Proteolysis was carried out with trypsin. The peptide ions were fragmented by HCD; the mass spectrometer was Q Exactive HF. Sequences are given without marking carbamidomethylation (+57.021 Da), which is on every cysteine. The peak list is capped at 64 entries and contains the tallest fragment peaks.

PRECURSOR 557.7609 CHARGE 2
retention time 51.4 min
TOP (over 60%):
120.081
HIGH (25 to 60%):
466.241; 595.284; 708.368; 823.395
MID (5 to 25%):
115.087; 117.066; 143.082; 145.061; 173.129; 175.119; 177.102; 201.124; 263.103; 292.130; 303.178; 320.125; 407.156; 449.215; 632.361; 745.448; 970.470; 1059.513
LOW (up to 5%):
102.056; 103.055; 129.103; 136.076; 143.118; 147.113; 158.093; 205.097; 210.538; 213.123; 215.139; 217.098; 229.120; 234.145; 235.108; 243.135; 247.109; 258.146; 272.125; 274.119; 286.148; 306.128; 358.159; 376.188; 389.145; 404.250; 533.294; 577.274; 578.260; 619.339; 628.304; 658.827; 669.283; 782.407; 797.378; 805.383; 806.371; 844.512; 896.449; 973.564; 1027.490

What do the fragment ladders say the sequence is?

Precursor (2+) at m/z 557.7609: neutral mass 1113.507 Da.

In the y series, reading runs from the C-terminus and begins at water plus a proton (19.018):
y1 175.119: +156.101 = R
y 303.178: +128.059 = a gap that may be Q, or A + G (this step gives no order)
y 466.241: +163.063 = Y
y 595.284: +129.043 = E
y 708.368: +113.084 = L/I
y 823.395: +115.027 = D
y 970.470: +147.075 = F
y 1027.490: +57.020 = G
Between the last y ion and the whole peptide (MH+): 87.02 = S

Beginning at a proton (1.007), read the b ions from the N-terminus:
b2 145.061: +144.054 = a gap that may be G + S (this step gives no order)
b3 292.130: +147.069 = F
b4 407.156: +115.026 = D

That gives SGFDLEY[gap 128.059]R; these steps do not settle the rest. Any L could be I.

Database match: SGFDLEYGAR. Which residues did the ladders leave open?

Gap 128.059 -> GA (128.059)
Whole peptide: calculated 1113.509 Da, measured 1113.507.

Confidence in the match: 0.99
Peak annotations:
| m/z | ion |
|---|---|
| 120.081 | imm(F) |
| 823.395 | y7 |
| 595.284 | y5 |
| 708.368 | y6 |
| 466.241 | y4 |
| 263.103 | FD internal |
| 407.156 | b4 |
| 175.119 | y1 |
| 303.178 | y3 |
| 970.470 | y8 |
| 145.061 | b2 |
| 201.124 | DL-CO internal |
| 292.130 | b3 |
| 177.102 | GF-CO internal |
| 320.125 | GFD internal |
| 117.066 | a2 |
| 449.215 | y4-NH3 |
| 577.274 | y5-H2O |
| 235.108 | FD-CO internal |
| 229.120 | DL internal |
| 805.383 | y7-H2O |
| 1027.490 | y9 |
| 286.148 | y3-NH3 |
| 136.076 | imm(Y) |
| 806.371 | y7-NH3 |
| 274.119 | b3-H2O |
| 205.097 | GF internal |
| 158.093 | y1-NH3 |
| 578.260 | y5-NH3 |
| 389.145 | b4-H2O |
| 243.135 | LE internal |
| 215.139 | LE-CO internal |
| 102.056 | imm(E) |
| 376.188 | FDL internal |
| 358.159 | DLE internal |